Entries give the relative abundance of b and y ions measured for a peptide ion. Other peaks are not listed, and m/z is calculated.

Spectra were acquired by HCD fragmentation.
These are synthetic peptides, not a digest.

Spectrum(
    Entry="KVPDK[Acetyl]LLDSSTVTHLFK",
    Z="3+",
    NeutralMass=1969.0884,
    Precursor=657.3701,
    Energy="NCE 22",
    peaks={147.113: (9, "y1"), 228.171: (12, "b2"), 294.181: (3, "y2"), 423.248: (2, "y7^2"), 440.250: (3, "b4"), 476.279: (1, "b8^2"), 510.280: (10, "y9^2"), 519.795: (3, "b9^2"), 544.324: (2, "y4"), 567.793: (5, "y10^2"), 624.335: (6, "y11^2"), 723.440: (6, "b6"), 744.440: (7, "y6"), 765.930: (10, "y13^2"), 836.524: (2, "b7"), 838.965: (3, "b15^2"), 845.488: (13, "y7"), 871.970: (100, "y15^2"), 912.499: (12, "b16^2"), 932.520: (3, "y8"), 951.551: (6, "b8"), 1019.552: (6, "y9"), 1134.579: (2, "y10"), 1247.663: (2, "y11")}
)

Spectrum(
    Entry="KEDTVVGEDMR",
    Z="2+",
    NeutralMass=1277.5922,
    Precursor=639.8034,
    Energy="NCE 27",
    peaks={258.145: (4, "b2"), 306.159: (100, "y2"), 373.172: (17, "b3"), 474.219: (4, "b4"), 573.288: (17, "b5"), 607.250: (42, "y5"), 672.356: (17, "b6"), 706.319: (50, "y6"), 805.387: (17, "y7"), 906.435: (25, "y8"), 973.447: (67, "b9"), 1021.462: (42, "y9"), 1150.505: (38, "y10")}
)

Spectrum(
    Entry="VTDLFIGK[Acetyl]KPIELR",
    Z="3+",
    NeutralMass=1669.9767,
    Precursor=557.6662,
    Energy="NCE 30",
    peaks={175.119: (3, "y1"), 201.123: (18, "b2"), 288.203: (11, "y2"), 314.195: (2, "y5^2"), 316.150: (9, "b3"), 378.242: (2, "y6^2"), 417.246: (2, "y3"), 429.234: (2, "b4"), 463.295: (2, "y7^2"), 491.806: (19, "y8^2"), 548.348: (30, "y9^2"), 576.303: (1, "b5"), 621.882: (40, "y10^2"), 627.382: (29, "y5"), 678.424: (28, "y11^2"), 735.938: (100, "y12^2"), 755.477: (11, "y6"), 786.461: (83, "y13^2"), 925.583: (4, "y7"), 982.604: (24, "y8"), 1095.688: (8, "y9"), 1242.757: (2, "y10")}
)

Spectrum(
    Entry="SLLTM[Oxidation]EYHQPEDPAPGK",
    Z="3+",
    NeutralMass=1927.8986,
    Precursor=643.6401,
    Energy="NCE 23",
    peaks={201.123: (44, "b2"), 301.187: (15, "y3"), 314.207: (14, "b3"), 405.703: (3, "y8^2"), 415.255: (5, "b4"), 469.277: (26, "y5"), 538.262: (4, "y10^2"), 560.261: (2, "b9^2"), 584.304: (3, "y6"), 619.794: (7, "y11^2"), 673.308: (2, "b11^2"), 684.315: (6, "y12^2"), 730.822: (5, "b12^2"), 757.833: (21, "y13^2"), 808.357: (73, "y14^2"), 810.399: (10, "y8"), 864.898: (100, "y15^2")}
)